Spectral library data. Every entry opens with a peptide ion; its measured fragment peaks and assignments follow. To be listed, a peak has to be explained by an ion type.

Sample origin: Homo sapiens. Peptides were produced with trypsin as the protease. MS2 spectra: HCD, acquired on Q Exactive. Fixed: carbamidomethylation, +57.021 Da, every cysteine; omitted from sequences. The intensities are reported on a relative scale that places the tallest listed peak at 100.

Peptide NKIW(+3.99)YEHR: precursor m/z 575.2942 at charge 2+
110.0714 3 immonium H
175.1189 22 y1+
225.1346 7 b2-H2O+
226.1185 35 b2-NH3+
243.1451 28 b2+
295.1511 3 y2-NH3+
304.1648 3 internal-IW(+3.99)
312.1776 30 y2+
338.2183 8 b3-H2O+
339.2023 10 b3-NH3+
356.2290 24 b3+
441.2201 7 y3+
518.2713 7 y7++
566.7800 6 p-NH3++
587.2538 2 y4-NH3+
604.2827 27 y4+
776.3478 2 y5-H2O+
777.3301 29 y5-NH3+
794.3561 100 y5+
889.4304 2 y6-H2O+
890.4150 5 y6-NH3+
907.4401 92 y6+
Probability correct: 0.90

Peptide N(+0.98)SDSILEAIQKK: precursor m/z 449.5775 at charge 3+
102.0552 29 immonium E
129.1021 26 y1-H2O+
147.1126 14 y1+
173.1283 40 internal-SI-CO
175.0712 60 a2+
185.0555 18 b2-H2O+
201.1232 19 internal-SI
203.0660 51 b2+
215.1388 12 internal-LE-CO
243.1336 15 internal-LE
257.1605 13 internal-QK
275.2076 30 y2+
290.0979 11 a3+
298.1394 27 internal-DSI-H2O
300.0822 17 b3-H2O+
314.1707 14 internal-LEA
316.1497 16 internal-DSI
349.7130 12 y6-H2O++
385.2552 19 y3-H2O+
386.2376 20 y3-NH3+
387.1138 22 b4-H2O+
403.2657 28 y3+
405.1246 16 b4+
415.2599 32 y7++
471.8018 12 y8++
500.1980 22 b5-H2O+
515.3180 24 y9++
516.3499 34 y4+
572.8311 18 y10++
587.3863 81 y5+
616.3467 19 y11++
698.4178 22 y6-H2O+
716.4282 100 y6+
829.5118 99 y7+
Probability correct: 0.99

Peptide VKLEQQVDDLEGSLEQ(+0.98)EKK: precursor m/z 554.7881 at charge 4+
101.0712 23 immonium Q
102.0552 21 immonium E
129.1021 90 y1-H2O+
147.1125 16 y1+
183.1129 10 internal-SL-H2O
201.1232 28 internal-SL
215.1387 16 internal-LE-CO
228.1704 17 b2+
229.1181 13 internal-DL
231.0609 20 internal-DD
243.1338 26 internal-LE
275.2076 24 y2+
299.6813 9 b5++
330.1290 15 internal-VDD
344.1448 18 internal-DDL
363.7102 10 b6++
404.2498 10 y3+
452.2864 11 b4-H2O+
460.2395 15 y8++
515.7553 25 y9-H2O++
524.7603 16 y9++
533.2924 20 y4+
598.3556 15 b5+
638.8175 13 y11++
662.3337 29 y5+
696.3282 42 y12++
709.3873 15 b6-NH3+
726.4133 41 b6+
745.8632 15 y13++
775.4178 20 y6+
862.4496 19 y7+
919.4712 100 y8+
1030.5052 13 y9-H2O+
1048.5131 54 y9+
Probability correct: 0.99

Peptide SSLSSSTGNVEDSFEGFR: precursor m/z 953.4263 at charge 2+
147.0765 8 a2+
175.0714 13 b2+
175.1188 19 y1+
201.1230 13 internal-SL
270.1446 46 b3-H2O+
288.1552 14 b3+
357.1765 13 b4-H2O+
375.1867 14 b4+
379.2083 30 y3+
444.2083 8 b5-H2O+
508.2505 16 y4+
655.3191 12 y5+
742.3497 49 y6+
857.3776 47 y7+
920.4290 7 b10+
968.4092 9 y8-H2O+
986.4188 100 y8+
1085.4871 44 y9+
1199.5305 31 y10+
1256.5518 98 y11+
1357.5995 60 y12+
1444.6307 56 y13+
1531.6636 42 y14+
1618.6978 29 y15+
Probability correct: 0.99